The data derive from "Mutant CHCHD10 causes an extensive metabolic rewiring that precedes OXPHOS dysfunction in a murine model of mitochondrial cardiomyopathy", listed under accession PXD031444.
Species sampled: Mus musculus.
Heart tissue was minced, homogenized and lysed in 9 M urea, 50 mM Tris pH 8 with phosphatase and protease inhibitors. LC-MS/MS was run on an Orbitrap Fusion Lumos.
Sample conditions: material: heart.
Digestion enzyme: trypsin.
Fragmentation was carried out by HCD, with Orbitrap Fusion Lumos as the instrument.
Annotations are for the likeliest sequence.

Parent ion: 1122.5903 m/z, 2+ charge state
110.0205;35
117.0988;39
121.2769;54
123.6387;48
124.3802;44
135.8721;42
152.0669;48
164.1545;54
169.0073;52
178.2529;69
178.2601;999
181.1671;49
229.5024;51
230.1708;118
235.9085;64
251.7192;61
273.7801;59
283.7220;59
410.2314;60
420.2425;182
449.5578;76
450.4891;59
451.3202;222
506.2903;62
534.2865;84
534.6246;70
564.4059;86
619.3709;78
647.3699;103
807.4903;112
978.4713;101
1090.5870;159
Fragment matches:
451.3202 y1
564.4059 y2
807.4903 y4
420.2425 b1
534.2865 b2
647.3699 b3
978.4713 b6
506.2903 a2
619.3709 a3
1090.5870 prec-CH4SO^2
Candidate peptides:
  (tmtpro)-DNISDENM(ox)VVNELK(tmtpro): 99%
Formula: C82[13C]14H160N20[15N]4O34S | Mass error: +2.7 ppm | Cleavages seen: 7 of 13 | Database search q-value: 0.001 | From protein: Acetyl-coenzyme A synthetase 2-like, mitochondrial (Acss1, Q99NB1) | Protein's organism: Mus musculus | Neutral mass: 2243.166 Da